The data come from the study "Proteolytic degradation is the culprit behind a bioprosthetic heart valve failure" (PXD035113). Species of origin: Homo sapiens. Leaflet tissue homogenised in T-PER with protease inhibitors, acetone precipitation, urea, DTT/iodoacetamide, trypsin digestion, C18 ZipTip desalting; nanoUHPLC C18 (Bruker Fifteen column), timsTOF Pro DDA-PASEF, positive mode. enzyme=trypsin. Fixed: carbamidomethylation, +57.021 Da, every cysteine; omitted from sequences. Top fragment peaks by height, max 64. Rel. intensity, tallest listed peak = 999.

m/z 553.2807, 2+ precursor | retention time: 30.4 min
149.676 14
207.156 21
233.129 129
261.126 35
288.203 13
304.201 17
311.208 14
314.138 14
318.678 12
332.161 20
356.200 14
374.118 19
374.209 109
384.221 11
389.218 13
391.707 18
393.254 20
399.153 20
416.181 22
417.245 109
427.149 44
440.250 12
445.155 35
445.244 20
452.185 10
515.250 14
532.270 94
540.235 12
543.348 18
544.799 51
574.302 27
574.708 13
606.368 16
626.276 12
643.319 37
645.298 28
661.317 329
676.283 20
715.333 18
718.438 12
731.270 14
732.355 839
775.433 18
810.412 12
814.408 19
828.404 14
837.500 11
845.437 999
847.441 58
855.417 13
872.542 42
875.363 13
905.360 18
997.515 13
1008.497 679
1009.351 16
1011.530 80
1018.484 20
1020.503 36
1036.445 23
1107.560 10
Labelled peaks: 288.203 (y2) | 417.245 (y3) | 532.270 (y4) | 661.317 (y5) | 732.355 (y6) | 845.437 (y7) | 1008.497 (y8) | 261.126 (b2) | 374.209 (b3) | 445.244 (b4) | 515.250 (y4-NH3) | 715.333 (y6-NH3) | 828.404 (y7-NH3) | 356.200 (b3-H2O) | 233.129 (a2) | 374.118 (int(EDE)) | 445.155 (int(AEDE))
Match: PYLAEDELR
Posterior probability: 99%
Modifications: none; Formula: C49H76N12O17; Theoretical neutral mass: 1104.5451 Da; Share of listed intensity explained: 79%; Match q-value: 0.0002; From protein: Platelet glycoprotein Ib beta chain (GP1BB, P13224); Protein's organism: Homo sapiens; Specificity: one end was not made by the enzyme